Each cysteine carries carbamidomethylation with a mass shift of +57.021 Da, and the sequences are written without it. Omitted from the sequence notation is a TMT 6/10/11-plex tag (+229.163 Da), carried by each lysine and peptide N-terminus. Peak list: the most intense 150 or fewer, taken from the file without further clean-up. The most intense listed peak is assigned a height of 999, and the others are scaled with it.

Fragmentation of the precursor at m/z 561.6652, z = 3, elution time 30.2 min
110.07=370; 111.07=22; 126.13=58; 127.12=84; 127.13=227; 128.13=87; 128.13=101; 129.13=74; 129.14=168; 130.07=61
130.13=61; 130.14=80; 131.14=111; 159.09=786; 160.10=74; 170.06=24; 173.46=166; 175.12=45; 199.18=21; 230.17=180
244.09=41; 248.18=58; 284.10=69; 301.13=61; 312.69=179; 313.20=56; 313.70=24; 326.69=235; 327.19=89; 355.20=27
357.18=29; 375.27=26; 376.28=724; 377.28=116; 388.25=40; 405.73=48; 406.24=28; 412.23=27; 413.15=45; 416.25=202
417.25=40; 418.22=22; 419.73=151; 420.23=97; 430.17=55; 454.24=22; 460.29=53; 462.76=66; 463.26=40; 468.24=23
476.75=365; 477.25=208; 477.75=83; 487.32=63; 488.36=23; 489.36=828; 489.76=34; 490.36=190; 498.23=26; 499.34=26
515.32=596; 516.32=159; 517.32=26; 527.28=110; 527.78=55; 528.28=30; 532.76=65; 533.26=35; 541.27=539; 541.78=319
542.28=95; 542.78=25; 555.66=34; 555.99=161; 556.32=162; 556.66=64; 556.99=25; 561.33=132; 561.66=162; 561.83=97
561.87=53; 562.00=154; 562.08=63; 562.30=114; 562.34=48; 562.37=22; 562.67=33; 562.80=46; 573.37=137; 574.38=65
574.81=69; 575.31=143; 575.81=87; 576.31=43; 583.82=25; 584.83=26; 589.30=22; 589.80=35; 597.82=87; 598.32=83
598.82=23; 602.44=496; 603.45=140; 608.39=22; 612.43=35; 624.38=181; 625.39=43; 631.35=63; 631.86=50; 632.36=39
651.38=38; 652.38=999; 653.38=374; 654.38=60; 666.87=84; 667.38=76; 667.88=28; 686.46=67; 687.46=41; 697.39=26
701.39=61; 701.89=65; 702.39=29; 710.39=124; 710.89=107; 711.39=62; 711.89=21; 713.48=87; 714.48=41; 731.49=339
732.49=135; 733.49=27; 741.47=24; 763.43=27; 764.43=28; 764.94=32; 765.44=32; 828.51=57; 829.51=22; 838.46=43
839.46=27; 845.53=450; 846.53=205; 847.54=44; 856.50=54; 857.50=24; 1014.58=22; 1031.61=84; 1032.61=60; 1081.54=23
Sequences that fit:
#1 WVHWNELIK [secure]
PTMs: only the fixed ones
Calculated monoisotopic mass: 1681.9710 Da
Measured neutral mass: 1681.974 Da
Stretches of unproven order: none
Fragment matches: 376.28: y1; 489.36: y2; 602.44: y3; 731.49: y4; 845.53: y5; 1031.61: y6; 584.83: y7++; 416.25: b1; 515.32: b2; 652.38: b3; 326.69: b3++; 838.46: b4; 419.73: b4++; 476.75: b5++; 1081.54: b6; 541.27: b6++; 597.82: b7++; 713.48: y4-H2O; 828.51: y5-NH3; 1014.58: y6-NH3; 468.24: b5-NH3++; 532.76: b6-NH3++; 589.30: b7-NH3++; 388.25: a1; 487.32: a2; 624.38: a3; 555.66: precursor-H2O+++; 555.99: precursor-NH3+++; 561.66: precursor+++; 244.09: internal NE; 301.13: internal WN; 357.18: internal NEL; 430.17: internal WNE; 110.07: immonium H; 159.09: immonium W; 230.17: cleaved tag; 126.13: tag reporter; 127.12: tag reporter; 127.13: tag reporter; 128.13: tag reporter; 128.13: tag reporter; 129.13: tag reporter; 129.14: tag reporter; 130.13: tag reporter; 130.14: tag reporter; 131.14: tag reporter; 111.07: immonium H 13C; 160.10: immonium W 13C; 327.19: b3++ 13C; 377.28: y1 13C; 417.25: b1 13C; 420.23: b4++ 13C; 477.25: b5++ 13C; 477.75: b5++ 13C2; 490.36: y2 13C; 516.32: b2 13C; 517.32: b2 13C2; 533.26: b6-NH3++ 13C; 541.78: b6++ 13C; 542.28: b6++ 13C2; 542.78: b6++ 13C3; 556.32: precursor-NH3+++ 13C; 556.66: precursor-NH3+++ 13C2; 556.99: precursor-NH3+++ 13C3; 562.00: precursor+++ 13C; 598.32: b7++ 13C; 598.82: b7++ 13C2; 603.45: y3 13C; 625.39: a3 13C; 653.38: b3 13C; 654.38: b3 13C2; 714.48: y4-H2O 13C; 732.49: y4 13C; 733.49: y4 13C2; 829.51: y5-NH3 13C; 839.46: b4 13C; 846.53: y5 13C; 847.54: y5 13C2; 1032.61: y6 13C

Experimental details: The biological material was derived from Homo sapiens. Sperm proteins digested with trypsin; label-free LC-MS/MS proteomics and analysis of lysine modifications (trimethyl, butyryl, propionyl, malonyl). Conditions of this sample: material: sperm from semen; clinical group: normal. Protease: trypsin. MS2 spectra: HCD, acquired on Orbitrap Fusion.